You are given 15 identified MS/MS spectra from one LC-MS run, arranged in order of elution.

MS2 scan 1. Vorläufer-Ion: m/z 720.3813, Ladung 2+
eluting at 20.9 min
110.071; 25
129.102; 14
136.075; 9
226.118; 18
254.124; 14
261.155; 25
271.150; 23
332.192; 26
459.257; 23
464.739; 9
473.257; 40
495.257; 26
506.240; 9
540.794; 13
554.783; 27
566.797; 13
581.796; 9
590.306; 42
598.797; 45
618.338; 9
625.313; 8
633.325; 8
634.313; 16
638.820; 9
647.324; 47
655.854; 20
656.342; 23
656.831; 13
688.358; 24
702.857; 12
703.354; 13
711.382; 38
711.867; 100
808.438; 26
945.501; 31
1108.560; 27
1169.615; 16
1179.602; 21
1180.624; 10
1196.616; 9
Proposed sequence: NRPINVNHYANK, secure
Formula: C62H98N22O18 | Explained intensity: 68% | Protein match: Ninjurin-1 (Ninj1, P70617) | Organism: Rattus norvegicus
What each peak is: [(261.155, "y2"), (332.192, "y3"), (495.257, "y4"), (1169.615, "y10"), (271.150, "b2"), (808.438, "b7"), (945.501, "b8"), (473.257, "b8++"), (1108.560, "b9"), (554.783, "b9++"), (1179.602, "b10"), (590.306, "b10++"), (647.324, "b11++"), (129.102, "y1-H2O"), (254.124, "b2-NH3"), (464.739, "b8-NH3++"), (581.796, "b10-NH3++"), (638.820, "b11-NH3++"), (711.382, "prec-H2O++"), (711.867, "prec-NH3++"), (110.071, "Imm-H"), (136.075, "Imm-Y")]

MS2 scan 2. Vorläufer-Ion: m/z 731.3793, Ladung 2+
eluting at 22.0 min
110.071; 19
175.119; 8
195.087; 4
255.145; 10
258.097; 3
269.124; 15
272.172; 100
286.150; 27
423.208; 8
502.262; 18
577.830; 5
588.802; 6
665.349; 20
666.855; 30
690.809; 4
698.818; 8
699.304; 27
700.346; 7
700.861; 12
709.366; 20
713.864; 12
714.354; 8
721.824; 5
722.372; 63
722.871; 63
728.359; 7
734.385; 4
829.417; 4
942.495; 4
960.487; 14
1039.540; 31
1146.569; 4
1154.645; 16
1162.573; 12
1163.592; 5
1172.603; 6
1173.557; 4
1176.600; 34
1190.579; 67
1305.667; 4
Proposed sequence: ERHPLTPETEPR, secure
Formula: C62H100N20O21 | Explained intensity: 74% | Protein match: Steryl-sulfatase (Sts, P15589) | Organism: Rattus norvegicus
What each peak is: [(175.119, "y1"), (272.172, "y2"), (502.262, "y4"), (728.359, "y6"), (942.495, "y8"), (1039.540, "y9"), (1176.600, "y10"), (588.802, "y10++"), (666.855, "y11++"), (286.150, "b2"), (423.208, "b3"), (734.385, "b6"), (960.487, "b8"), (1190.579, "b10"), (255.145, "y2-NH3"), (269.124, "b2-NH3"), (1173.557, "b10-NH3"), (722.372, "prec-H2O++"), (110.071, "Imm-H"), (722.871, "prec-H2O++ M+1")]

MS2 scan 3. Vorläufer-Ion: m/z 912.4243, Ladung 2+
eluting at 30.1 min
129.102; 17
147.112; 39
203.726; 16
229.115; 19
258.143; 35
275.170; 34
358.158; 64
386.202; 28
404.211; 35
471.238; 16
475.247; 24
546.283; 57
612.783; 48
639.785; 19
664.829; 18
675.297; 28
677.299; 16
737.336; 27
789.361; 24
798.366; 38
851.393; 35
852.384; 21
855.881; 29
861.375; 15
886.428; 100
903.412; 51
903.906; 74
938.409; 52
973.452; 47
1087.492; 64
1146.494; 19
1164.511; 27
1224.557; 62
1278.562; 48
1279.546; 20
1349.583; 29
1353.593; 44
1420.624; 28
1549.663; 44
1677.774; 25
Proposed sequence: IDEIEHNSPQDAAEQK, secure
Formula: C75H118N22O31 | Explained intensity: 90%
What each peak is: [(147.112, "y1"), (275.170, "y2"), (404.211, "y3"), (475.247, "y4"), (546.283, "y5"), (789.361, "y7"), (886.428, "y8"), (973.452, "y9"), (1087.492, "y10"), (1224.557, "y11"), (612.783, "y11++"), (1353.593, "y12"), (677.299, "y12++"), (798.366, "y14++"), (855.881, "y15++"), (229.115, "b2"), (358.158, "b3"), (471.238, "b4"), (737.336, "b6"), (851.393, "b7"), (938.409, "b8"), (1278.562, "b11"), (639.785, "b11++"), (1349.583, "b12"), (675.297, "b12++"), (1420.624, "b13"), (1549.663, "b14"), (129.102, "y1-H2O"), (258.143, "y2-NH3"), (386.202, "y3-H2O"), (1146.494, "b10-NH3"), (903.412, "prec-H2O++"), (903.906, "prec-NH3++")]

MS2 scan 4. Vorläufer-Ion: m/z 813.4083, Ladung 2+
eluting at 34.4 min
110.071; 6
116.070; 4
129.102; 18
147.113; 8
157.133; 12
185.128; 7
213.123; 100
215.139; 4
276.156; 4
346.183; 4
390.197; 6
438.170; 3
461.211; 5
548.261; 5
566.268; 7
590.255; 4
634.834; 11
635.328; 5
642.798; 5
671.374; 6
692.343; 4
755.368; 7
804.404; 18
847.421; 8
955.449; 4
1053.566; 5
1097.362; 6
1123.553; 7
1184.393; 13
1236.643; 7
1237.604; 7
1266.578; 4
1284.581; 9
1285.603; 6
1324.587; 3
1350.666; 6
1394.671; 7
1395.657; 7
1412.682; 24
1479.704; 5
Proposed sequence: ELDQSPREPALNEK, secure
Formula: C68H112N20O26 | Explained intensity: 28% | Protein match: Na(+)/H(+) exchange regulatory cofactor NHE-RF3 (Pdzk1, Q9JJ40) | Organism: Rattus norvegicus
What each peak is: [(147.113, "y1"), (276.156, "y2"), (390.197, "y3"), (671.374, "y6"), (1053.566, "y9"), (634.834, "y11++"), (692.343, "y12++"), (955.449, "b8"), (1123.553, "b10"), (1350.666, "b12"), (1479.704, "b13"), (129.102, "y1-H2O"), (215.139, "a2"), (804.404, "prec-H2O++")]

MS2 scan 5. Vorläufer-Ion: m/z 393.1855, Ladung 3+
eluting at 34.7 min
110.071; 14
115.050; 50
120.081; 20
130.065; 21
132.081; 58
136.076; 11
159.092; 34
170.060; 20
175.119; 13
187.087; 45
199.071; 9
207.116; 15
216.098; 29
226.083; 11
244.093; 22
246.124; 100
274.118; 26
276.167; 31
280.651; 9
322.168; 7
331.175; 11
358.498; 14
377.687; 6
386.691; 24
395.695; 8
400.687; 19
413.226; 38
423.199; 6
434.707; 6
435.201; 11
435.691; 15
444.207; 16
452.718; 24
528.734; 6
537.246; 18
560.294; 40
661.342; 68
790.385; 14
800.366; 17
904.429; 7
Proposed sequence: SWNETFHTR, secure
Formula: C52H72N16O16 | Explained intensity: 66%
What each peak is: [(175.119, "y1"), (276.167, "y2"), (413.226, "y3"), (207.116, "y3++"), (560.294, "y4"), (280.651, "y4++"), (661.342, "y5"), (331.175, "y5++"), (790.385, "y6"), (395.695, "y6++"), (904.429, "y7"), (452.718, "y7++"), (274.118, "b2"), (322.168, "y5-H2O++"), (386.691, "y6-H2O++"), (444.207, "y7-NH3++"), (537.246, "y8-NH3++"), (246.124, "a2"), (216.098, "internal-NE-CO"), (226.083, "internal-NE-H2O"), (244.093, "internal-NE"), (110.071, "Imm-H"), (120.081, "Imm-F"), (159.092, "Imm-W")]

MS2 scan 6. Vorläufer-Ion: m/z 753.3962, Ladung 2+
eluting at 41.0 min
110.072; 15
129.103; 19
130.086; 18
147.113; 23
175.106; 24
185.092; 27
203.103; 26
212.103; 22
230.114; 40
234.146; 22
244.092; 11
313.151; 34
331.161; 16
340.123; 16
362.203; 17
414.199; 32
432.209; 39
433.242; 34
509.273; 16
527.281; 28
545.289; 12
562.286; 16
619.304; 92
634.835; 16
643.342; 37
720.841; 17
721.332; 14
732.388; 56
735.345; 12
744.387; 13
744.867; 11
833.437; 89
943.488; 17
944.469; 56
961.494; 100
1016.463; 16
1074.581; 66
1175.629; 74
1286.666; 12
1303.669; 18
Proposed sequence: TTQTLQTLGEAQSK, secure
Formula: C62H108N18O25 | Explained intensity: 87% | Protein match: Myb-binding protein 1A (Mybbp1a, O35821) | Organism: Rattus norvegicus
What each peak is: [(147.113, "y1"), (234.146, "y2"), (362.203, "y3"), (433.242, "y4"), (562.286, "y5"), (619.304, "y6"), (732.388, "y7"), (833.437, "y8"), (961.494, "y9"), (1074.581, "y10"), (1175.629, "y11"), (203.103, "b2"), (331.161, "b3"), (432.209, "b4"), (545.289, "b5"), (129.103, "y1-H2O"), (130.086, "y1-NH3"), (943.488, "y9-H2O"), (944.469, "y9-NH3"), (1286.666, "y12-NH3"), (643.342, "y12-H2O++"), (185.092, "b2-H2O"), (313.151, "b3-H2O"), (414.199, "b4-H2O"), (527.281, "b5-H2O"), (175.106, "a2"), (744.387, "prec-H2O++"), (212.103, "internal-TQ-H2O"), (230.114, "internal-TQ")]

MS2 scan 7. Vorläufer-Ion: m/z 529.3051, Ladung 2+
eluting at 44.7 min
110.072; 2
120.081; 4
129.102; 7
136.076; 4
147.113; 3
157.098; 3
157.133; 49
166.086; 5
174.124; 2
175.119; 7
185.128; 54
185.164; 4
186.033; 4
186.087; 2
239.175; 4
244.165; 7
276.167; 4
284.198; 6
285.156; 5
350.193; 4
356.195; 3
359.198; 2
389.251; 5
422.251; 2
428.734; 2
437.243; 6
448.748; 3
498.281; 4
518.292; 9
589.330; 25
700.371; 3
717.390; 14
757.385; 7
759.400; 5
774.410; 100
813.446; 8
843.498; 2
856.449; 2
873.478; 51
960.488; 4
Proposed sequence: ALVGQAELTR, secure
Formula: C45H80N14O15 | Explained intensity: 84%
What each peak is: [(175.119, "y1"), (276.167, "y2"), (389.251, "y3"), (518.292, "y4"), (589.330, "y5"), (717.390, "y6"), (359.198, "y6++"), (774.410, "y7"), (873.478, "y8"), (437.243, "y8++"), (185.128, "b2"), (284.198, "b3"), (350.193, "y6-H2O++"), (757.385, "y7-NH3"), (856.449, "y8-NH3"), (428.734, "y8-NH3++"), (157.133, "a2"), (129.102, "internal-VG-CO"), (157.098, "internal-VG"), (186.087, "internal-GQ"), (285.156, "internal-VGQ"), (356.195, "internal-VGQA")]

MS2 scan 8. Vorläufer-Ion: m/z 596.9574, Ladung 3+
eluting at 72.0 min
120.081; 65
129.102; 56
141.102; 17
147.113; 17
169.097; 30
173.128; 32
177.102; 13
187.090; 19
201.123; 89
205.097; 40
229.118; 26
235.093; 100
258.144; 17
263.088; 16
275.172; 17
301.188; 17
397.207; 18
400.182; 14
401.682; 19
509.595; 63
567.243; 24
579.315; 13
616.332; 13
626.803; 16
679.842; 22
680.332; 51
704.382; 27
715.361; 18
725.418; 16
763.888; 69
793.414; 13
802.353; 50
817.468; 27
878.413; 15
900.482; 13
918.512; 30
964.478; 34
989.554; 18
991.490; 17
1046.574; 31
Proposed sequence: C[Methylthio]IPALDSLKPADEDQK, probable
Formula: C75H125N19O27S2 | Explained intensity: 43% | Protein match: 60 kDa heat shock protein, mitochondrial (Hspd1l1, A0A8I6ACT0) | Organism: Rattus norvegicus
What each peak is: [(147.113, "y1"), (275.172, "y2"), (802.353, "y7"), (401.682, "y7++"), (679.842, "y12++"), (715.361, "y13++"), (763.888, "y14++"), (509.595, "y14+++"), (263.088, "b2"), (129.102, "y1-H2O"), (258.144, "y2-NH3"), (187.090, "y3-NH3++"), (626.803, "b12-H2O++"), (235.093, "a2"), (397.207, "internal-PALD")]
Looks chimeric with: FGATLEIVTDK, charge 2, m/z 597.33; its peaks: b2 205.097, y6 704.382, y7 817.468, y8 918.512, y9 989.554, y10 1046.574

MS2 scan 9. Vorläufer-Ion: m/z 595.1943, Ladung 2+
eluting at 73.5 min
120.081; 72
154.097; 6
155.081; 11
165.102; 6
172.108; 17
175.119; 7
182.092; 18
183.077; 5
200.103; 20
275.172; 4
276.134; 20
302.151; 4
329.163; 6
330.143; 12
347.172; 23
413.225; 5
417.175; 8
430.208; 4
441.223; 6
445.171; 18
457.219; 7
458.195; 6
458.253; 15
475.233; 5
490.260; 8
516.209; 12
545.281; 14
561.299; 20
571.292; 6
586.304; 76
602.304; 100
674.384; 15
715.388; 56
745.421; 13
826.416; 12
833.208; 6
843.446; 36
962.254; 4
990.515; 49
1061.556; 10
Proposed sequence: GAVEC[Methylthio]C[Methylthio]PNC[Methylthio]R, probable
Formula: C42H72N14O14S6 | Explained intensity: 2% | Protein match: DnaJ homolog subfamily A member 1 (Dnaja1, P63036) | Organism: Rattus norvegicus
What each peak is: [(175.119, "y1"), (833.208, "y6"), (962.254, "y7")]
Looks chimeric with: QAFQIGSPWR, charge 2, m/z 595.31; its peaks: b2 200.103, b3 347.172, y3 458.253, b4 475.233, y4 545.281, y5 602.304, y6 715.388, y7 843.446, y8 990.515, y9 1061.556

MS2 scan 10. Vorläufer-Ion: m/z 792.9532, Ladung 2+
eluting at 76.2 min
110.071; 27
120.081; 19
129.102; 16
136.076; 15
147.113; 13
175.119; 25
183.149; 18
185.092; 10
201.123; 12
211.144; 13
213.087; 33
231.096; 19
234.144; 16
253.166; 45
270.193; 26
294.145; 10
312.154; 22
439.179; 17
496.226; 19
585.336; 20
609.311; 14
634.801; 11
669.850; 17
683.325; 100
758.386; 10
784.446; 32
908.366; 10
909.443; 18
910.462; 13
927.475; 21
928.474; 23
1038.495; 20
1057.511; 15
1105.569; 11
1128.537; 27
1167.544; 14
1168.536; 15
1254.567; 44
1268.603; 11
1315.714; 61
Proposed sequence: LRPLFSLLNQNNR, probable
Formula: C70H117N23O19 | Explained intensity: 26% | Protein match: 26S proteasome non-ATPase regulatory subunit 5 (Psmd5, G3V8G2) | Organism: Rattus norvegicus
What each peak is: [(175.119, "y1"), (758.386, "y6"), (1105.569, "y9"), (1315.714, "y11"), (270.193, "b2"), (253.166, "b2-NH3"), (784.446, "prec-NH3++"), (120.081, "Imm-F")]

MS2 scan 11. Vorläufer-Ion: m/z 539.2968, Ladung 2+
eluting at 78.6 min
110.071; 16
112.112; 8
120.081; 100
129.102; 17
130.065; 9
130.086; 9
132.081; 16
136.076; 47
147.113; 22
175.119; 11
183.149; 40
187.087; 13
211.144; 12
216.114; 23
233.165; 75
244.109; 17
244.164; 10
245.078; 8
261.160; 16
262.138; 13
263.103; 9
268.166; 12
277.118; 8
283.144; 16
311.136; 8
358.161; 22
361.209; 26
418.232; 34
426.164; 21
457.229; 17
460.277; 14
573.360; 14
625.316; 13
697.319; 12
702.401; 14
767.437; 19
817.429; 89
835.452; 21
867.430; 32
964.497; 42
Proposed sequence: LFDELVVDK, secure
Formula: C50H80N10O16 | Explained intensity: 55%
What each peak is: [(147.113, "y1"), (262.138, "y2"), (361.209, "y3"), (460.277, "y4"), (573.360, "y5"), (702.401, "y6"), (817.429, "y7"), (964.497, "y8"), (261.160, "b2"), (129.102, "y1-H2O"), (130.086, "y1-NH3"), (233.165, "a2"), (245.078, "internal-DE"), (263.103, "internal-FD"), (358.161, "internal-DEL"), (457.229, "internal-DELV"), (120.081, "Imm-F")]

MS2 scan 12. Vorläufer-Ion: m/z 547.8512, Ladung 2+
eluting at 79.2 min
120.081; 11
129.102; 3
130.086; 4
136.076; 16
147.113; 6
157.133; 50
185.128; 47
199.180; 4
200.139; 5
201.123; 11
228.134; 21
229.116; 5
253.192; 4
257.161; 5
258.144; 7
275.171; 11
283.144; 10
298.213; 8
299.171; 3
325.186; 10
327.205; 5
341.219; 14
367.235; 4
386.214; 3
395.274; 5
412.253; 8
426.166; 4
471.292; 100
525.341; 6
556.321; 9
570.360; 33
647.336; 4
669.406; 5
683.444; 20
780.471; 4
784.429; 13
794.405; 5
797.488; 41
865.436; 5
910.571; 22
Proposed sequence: ALLNLVPVQK, secure
Formula: C51H91N13O13 | Explained intensity: 77%
What each peak is: [(147.113, "y1"), (275.171, "y2"), (471.292, "y4"), (570.360, "y5"), (683.444, "y6"), (797.488, "y7"), (910.571, "y8"), (185.128, "b2"), (298.213, "b3"), (412.253, "b4"), (525.341, "b5"), (129.102, "y1-H2O"), (130.086, "y1-NH3"), (257.161, "y2-H2O"), (258.144, "y2-NH3"), (157.133, "a2"), (200.139, "internal-LN-CO"), (228.134, "internal-LN"), (325.186, "internal-PVQ"), (327.205, "internal-NLV"), (341.219, "internal-LLN")]
Looks chimeric with: YFDLGLPNR, charge 2, m/z 547.78; its peaks: y3 386.214, b3 426.166, y5 556.321, y6 669.406, y7 784.429

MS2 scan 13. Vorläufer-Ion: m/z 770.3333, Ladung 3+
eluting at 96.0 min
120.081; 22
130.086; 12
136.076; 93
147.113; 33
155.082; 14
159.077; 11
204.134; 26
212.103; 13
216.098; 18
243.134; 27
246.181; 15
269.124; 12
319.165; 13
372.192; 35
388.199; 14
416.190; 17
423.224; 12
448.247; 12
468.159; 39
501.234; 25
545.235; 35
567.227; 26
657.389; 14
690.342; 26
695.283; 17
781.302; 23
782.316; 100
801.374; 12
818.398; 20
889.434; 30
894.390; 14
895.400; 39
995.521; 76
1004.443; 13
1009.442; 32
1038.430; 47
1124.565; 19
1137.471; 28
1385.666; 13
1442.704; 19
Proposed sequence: TGGTYGEDLGADYNLSQVC[Methylthio]DGK, secure
Formula: C95H145N25O38S2 | Explained intensity: 55% | Protein match: Fatty acid synthase (Fasn, P12785) | Organism: Rattus norvegicus
What each peak is: [(147.113, "y1"), (204.134, "y2"), (319.165, "y3"), (468.159, "y4"), (567.227, "y5"), (695.283, "y6"), (782.316, "y7"), (895.400, "y8"), (1009.442, "y9"), (159.077, "b2"), (216.098, "b3"), (781.302, "b8"), (894.390, "b9"), (1137.471, "b12"), (130.086, "y1-NH3"), (1038.430, "y19-H2O++"), (1004.443, "b11-H2O"), (136.076, "Imm-Y")]

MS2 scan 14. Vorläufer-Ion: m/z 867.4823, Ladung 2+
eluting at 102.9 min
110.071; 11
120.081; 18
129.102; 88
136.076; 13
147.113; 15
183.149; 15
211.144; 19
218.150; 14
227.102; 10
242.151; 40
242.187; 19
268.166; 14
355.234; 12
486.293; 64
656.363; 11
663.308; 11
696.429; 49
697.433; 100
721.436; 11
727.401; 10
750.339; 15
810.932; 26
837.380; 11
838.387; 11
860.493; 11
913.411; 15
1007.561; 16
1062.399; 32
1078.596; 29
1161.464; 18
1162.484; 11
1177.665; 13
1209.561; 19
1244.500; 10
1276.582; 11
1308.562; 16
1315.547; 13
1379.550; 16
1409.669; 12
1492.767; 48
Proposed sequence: LKGEEVAFWTELLAK, secure
Formula: C82H128N18O23 | Explained intensity: 35%
What each peak is: [(147.113, "y1"), (218.150, "y2"), (860.493, "y7"), (1007.561, "y8"), (1078.596, "y9"), (1177.665, "y10"), (1492.767, "y13"), (810.932, "y14++"), (242.187, "b2"), (656.363, "b6"), (727.401, "b7"), (129.102, "y1-H2O"), (120.081, "Imm-F")]

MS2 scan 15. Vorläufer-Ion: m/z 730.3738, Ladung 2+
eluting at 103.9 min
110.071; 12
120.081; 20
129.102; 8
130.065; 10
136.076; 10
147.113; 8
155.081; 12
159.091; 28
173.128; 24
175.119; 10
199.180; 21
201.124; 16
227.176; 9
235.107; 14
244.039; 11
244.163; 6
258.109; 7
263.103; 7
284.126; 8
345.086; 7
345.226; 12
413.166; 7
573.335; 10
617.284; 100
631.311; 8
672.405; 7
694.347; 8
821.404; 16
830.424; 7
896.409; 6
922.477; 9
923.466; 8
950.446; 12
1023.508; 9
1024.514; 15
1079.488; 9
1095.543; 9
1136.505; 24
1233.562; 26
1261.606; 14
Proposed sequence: LLPGEEC[Methylthio]VLDGLR, secure
Formula: C62H106N16O20S2 | Explained intensity: 50%
What each peak is: [(175.119, "y1"), (345.226, "y3"), (573.335, "y5"), (672.405, "y6"), (821.404, "y7"), (950.446, "y8"), (1079.488, "y9"), (1136.505, "y10"), (1233.562, "y11"), (617.284, "y11++"), (227.176, "b2"), (199.180, "a2"), (155.081, "internal-PG"), (284.126, "internal-PGE"), (413.166, "internal-PGEE")]

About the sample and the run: The sample was obtained from Rattus norvegicus. Sample conditions: strain: BXH6 recombinant inbred; material: liver; genotype: wild type. The peptides result from digestion with trypsin. Measured on Orbitrap Exploris 480 (HCD).